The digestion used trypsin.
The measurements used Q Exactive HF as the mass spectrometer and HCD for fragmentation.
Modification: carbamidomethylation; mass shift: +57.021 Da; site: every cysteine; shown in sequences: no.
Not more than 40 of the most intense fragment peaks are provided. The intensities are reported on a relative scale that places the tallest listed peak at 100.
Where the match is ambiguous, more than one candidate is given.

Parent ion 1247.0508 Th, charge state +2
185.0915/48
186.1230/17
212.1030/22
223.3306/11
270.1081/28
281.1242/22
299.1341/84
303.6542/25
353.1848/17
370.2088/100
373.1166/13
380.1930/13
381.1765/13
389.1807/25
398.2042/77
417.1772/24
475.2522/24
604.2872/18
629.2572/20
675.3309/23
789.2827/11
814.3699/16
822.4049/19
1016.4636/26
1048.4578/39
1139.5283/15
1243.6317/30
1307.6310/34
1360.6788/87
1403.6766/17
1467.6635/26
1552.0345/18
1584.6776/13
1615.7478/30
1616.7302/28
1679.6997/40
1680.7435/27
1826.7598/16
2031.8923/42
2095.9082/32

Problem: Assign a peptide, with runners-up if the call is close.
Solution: SPNVPGDFPDCPAGM(ox)LFAEEQAK
Certainty: near certain, 99%

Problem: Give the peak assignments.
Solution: b2 = 185.0915, internal PN = 212.1030, internal PGD = 270.1081, b3-H2O = 281.1242, b3 = 299.1341, a4 = 370.2088, internal PDC = 373.1166, b4-H2O = 380.1930, b4-NH3 = 381.1765, b4 = 398.2042, internal PGDF = 417.1772, y4 = 475.2522, y5 = 604.2872, internal PGDFPD = 629.2572, y6 = 675.3309, b8 = 814.3699, y7 = 822.4049, y19-CH4SO^2+ = 1016.4636, y19^2+ = 1048.4578, y10 = 1139.5283, y12-CH4SO = 1243.6317, y12 = 1307.6310, y13 = 1467.6635, y15-CH4SO = 1615.7478, y19 = 2095.9082

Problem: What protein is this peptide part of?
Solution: Ribonucleases P/MRP protein subunit POP1 (POP1, Q99575, Homo sapiens), residues 656 to 678.